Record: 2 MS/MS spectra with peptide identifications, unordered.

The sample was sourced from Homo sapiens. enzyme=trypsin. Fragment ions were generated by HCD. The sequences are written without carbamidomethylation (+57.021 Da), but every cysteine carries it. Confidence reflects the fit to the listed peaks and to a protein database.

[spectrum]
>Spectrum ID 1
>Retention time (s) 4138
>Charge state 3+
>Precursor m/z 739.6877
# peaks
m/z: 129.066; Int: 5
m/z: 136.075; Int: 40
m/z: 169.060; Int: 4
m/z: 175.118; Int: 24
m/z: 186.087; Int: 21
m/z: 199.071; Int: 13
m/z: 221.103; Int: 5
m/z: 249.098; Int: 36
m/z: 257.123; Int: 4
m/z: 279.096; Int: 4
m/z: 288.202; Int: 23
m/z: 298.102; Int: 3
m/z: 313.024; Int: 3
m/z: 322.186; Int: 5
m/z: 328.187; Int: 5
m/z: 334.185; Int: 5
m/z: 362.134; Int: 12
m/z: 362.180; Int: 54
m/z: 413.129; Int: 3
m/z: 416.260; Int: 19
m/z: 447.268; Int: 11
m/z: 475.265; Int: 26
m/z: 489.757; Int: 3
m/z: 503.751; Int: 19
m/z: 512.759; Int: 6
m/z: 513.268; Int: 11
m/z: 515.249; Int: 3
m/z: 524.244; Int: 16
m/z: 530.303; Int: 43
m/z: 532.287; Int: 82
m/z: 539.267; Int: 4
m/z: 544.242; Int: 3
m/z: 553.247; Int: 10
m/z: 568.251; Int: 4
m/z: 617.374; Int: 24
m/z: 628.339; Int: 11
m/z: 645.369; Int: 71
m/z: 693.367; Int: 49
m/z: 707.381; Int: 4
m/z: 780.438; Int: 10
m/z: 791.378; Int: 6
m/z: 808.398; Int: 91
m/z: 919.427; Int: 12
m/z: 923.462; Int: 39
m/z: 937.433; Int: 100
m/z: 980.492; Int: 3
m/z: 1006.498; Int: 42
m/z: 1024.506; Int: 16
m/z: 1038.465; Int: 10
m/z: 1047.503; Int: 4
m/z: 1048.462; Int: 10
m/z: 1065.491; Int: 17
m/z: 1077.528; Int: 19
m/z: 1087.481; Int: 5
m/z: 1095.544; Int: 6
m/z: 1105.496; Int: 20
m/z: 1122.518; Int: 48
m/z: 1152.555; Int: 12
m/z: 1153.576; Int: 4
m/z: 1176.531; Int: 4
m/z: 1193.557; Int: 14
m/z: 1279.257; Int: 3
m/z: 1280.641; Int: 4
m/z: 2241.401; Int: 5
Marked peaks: 175.12 = y1, 288.20 = y2, 416.26 = y3, 530.30 = y4, 693.37 = y5, 808.40 = y6, 937.43 = y7, 1065.49 = y8, 1122.52 = y9, 1193.56 = y10, 249.10 = b2, 362.18 = b3, 475.27 = b4, 532.29 = b5, 645.37 = b6, 923.46 = b8, 1024.51 = b9, 512.76 = b9^2+, 1095.54 = b10, 1152.56 = b11, 1280.64 = b12, 513.27 = y4-17, 791.38 = y6-17, 919.43 = y7-18, 1048.46 = y8-17, 524.24 = y8-18^2+, 1105.50 = y9-17, 553.25 = y9-17^2+, 1176.53 = y10-17, 628.34 = b6-17, 1006.50 = b9-18, 503.75 = b9-18^2+, 1077.53 = b10-18, 539.27 = b10-18^2+, 221.10 = a2, 334.19 = a3, 447.27 = a4, 617.37 = a6, 129.07 = int AG, 186.09 = int GQ, 257.12 = int AGQ, 279.10 = int YD, 136.08 = immonium Y
Call: (-17.03)-QHLLGLYDTAGQEDYNQLR (confident, 99%)
Theoretical neutral mass: 2216.0498 Da | Measured neutral mass: 2216.041 Da | Residues whose order the peaks leave open: Q1-H2, Y7-D8

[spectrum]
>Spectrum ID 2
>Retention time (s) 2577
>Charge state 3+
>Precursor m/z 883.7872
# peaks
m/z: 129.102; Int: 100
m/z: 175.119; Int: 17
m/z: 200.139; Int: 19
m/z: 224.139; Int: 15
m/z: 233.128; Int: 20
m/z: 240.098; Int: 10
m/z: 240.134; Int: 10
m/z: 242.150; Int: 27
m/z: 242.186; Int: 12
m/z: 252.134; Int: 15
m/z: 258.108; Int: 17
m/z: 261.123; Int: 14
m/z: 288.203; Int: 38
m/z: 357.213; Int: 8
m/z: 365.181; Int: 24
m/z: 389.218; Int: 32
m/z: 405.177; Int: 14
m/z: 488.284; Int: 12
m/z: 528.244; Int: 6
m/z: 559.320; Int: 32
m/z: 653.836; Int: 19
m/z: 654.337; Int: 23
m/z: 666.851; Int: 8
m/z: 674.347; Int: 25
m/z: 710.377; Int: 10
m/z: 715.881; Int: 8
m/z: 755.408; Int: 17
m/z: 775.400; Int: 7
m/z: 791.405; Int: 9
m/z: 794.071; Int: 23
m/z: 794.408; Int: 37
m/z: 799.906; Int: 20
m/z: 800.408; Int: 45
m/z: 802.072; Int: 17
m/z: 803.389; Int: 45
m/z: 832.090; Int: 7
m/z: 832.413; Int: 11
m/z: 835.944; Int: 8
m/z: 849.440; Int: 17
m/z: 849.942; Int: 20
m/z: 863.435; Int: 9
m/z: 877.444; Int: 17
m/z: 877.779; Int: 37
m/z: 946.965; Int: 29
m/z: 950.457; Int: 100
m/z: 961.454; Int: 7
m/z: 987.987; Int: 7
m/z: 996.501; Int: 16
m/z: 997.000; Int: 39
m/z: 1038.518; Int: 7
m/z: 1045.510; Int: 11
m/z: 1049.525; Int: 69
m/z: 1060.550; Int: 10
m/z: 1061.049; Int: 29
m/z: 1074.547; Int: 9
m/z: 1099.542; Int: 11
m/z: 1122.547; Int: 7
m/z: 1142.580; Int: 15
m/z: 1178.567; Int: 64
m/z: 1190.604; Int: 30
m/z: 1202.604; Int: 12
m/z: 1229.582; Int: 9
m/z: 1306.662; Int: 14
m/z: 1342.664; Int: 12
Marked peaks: 175.12 = y1, 288.20 = y2, 488.28 = y4, 559.32 = y5, 674.35 = y6, 803.39 = y7, 950.46 = y8, 1049.53 = y9, 1178.57 = y10, 1306.66 = y11, 653.84 = y11^2+, 710.38 = y12^2+, 832.41 = y14^2+, 946.97 = y16^2+, 996.50 = y17^2+, 1060.55 = y18^2+, 1190.60 = y20^2+, 794.07 = y20^3+, 987.99 = y17-17^2+, 252.13 = b2-18, 242.15 = a2, 877.78 = precursor-18^3+, 233.13 = int PY-28, 242.19 = int LK, 258.11 = int DAA, 261.12 = int PY, 357.21 = int KEV, 389.22 = int PYK, 654.34 = y11^2+ iso1, 794.41 = y20^3+ iso1
Call: (+42.01)-NLPYKVTQDELKEVFEDAAEIR (confident, 99%)
Theoretical neutral mass: 2648.3334 Da | Measured neutral mass: 2648.340 Da | Residues whose order the peaks leave open: N1-L2, P3-Y4, T7-Q8, D9-E10, A19-E20